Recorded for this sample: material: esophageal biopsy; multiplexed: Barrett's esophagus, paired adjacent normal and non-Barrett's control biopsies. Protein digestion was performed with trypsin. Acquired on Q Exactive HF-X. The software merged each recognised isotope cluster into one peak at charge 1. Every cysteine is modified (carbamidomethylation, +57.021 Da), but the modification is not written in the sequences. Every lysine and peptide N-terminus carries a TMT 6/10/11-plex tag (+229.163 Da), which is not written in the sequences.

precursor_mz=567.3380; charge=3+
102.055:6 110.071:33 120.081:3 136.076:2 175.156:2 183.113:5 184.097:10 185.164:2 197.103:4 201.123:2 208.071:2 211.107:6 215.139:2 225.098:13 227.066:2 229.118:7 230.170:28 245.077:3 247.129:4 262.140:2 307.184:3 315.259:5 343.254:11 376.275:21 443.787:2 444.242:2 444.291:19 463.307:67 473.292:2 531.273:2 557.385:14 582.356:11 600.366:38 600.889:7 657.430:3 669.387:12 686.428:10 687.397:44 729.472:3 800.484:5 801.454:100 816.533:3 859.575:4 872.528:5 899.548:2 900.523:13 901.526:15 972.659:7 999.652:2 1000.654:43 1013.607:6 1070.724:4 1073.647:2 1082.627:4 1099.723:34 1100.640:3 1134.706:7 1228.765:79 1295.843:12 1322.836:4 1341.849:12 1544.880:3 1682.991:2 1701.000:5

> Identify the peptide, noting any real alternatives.
ITLEDVISHSK
Confidence in the match: confident, 99%
Also possible: nothing close

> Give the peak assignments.
102.055 imm(E); 110.071 imm(H); 183.113 internal IS-H2O; 197.103 internal SH-CO; 201.123 internal IS; 215.139 internal TL; 225.098 internal SH; 227.066 internal ED-H2O; 230.170 cleaved tag; 245.077 internal ED; 315.259 a1+; 343.254 b1+; 376.275 y1+; 463.307 y2+; 557.385 b3+; 582.356 y3-H2O+; 600.366 y3+; 669.387 y4-H2O+; 686.428 b4+; 687.397 y4+; 800.484 y5+; 801.454 b5+; 872.528 a6+; 899.548 y6+; 900.523 b6+; 1013.607 b7+; 1082.627 b8-H2O+; 1100.640 b8+

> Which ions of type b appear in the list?
b1, b3, b4, b5, b6, b7 and b8.

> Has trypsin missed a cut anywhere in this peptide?
No missed cleavages.

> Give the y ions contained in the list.
y1, y2, y3, y4, y5 and y6.